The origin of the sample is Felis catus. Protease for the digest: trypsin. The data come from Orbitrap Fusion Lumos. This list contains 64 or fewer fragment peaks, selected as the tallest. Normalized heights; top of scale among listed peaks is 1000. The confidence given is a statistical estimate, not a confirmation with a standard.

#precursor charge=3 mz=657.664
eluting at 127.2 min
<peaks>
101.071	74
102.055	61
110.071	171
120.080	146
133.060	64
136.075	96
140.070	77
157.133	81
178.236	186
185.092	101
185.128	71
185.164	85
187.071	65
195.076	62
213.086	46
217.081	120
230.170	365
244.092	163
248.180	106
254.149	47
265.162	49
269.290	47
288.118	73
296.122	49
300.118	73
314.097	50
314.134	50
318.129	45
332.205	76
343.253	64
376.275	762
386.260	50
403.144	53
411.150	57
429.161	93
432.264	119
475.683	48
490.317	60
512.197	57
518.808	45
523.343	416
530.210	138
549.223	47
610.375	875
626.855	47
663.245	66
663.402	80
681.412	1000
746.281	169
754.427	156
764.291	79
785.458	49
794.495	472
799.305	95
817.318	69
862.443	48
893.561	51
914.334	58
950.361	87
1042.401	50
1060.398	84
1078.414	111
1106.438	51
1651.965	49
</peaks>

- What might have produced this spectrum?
  ETTDTDTADQVIASFK(tmt) (near certain, 99%)

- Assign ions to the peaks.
  376.275 y(1)+, 523.343 y(2)+, 610.375 y(3)+, 681.412 y(4)+, 794.495 y(5)+, 893.561 y(6)+, 663.245 b(6)+, 764.291 b(7)+, 950.361 b(9)+, 1078.414 b(10)+, 663.402 y(4)-H2O+, 332.205 y(4)-H2O++, 213.086 b(2)-H2O+, 314.134 b(3)-H2O+, 429.161 b(4)-H2O+, 530.210 b(5)-H2O+, 746.281 b(7)-H2O+, 817.318 b(8)-H2O+, 1060.398 b(10)-H2O+, 102.055 a(1)+, 157.133 int. IA-CO, 185.128 int. IA, 187.071 int. AD, 217.081 int. TD, 244.092 int. DQ, 288.118 int. DTA, 300.118 int. TTD-H2O, 318.129 int. TTD, 403.144 int. DTAD, 101.071 immonium Q, 120.080 immonium F, 230.170 tag ion

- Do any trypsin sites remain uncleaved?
  Count: 0.

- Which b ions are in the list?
  b6, b7, b9 and b10.

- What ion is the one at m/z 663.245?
  That's b(6)+ at m/z 663.245, in other words the first 6 residues (ETTDTD), charge 1+.

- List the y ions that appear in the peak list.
  y1, y2, y3, y4, y5 and y6.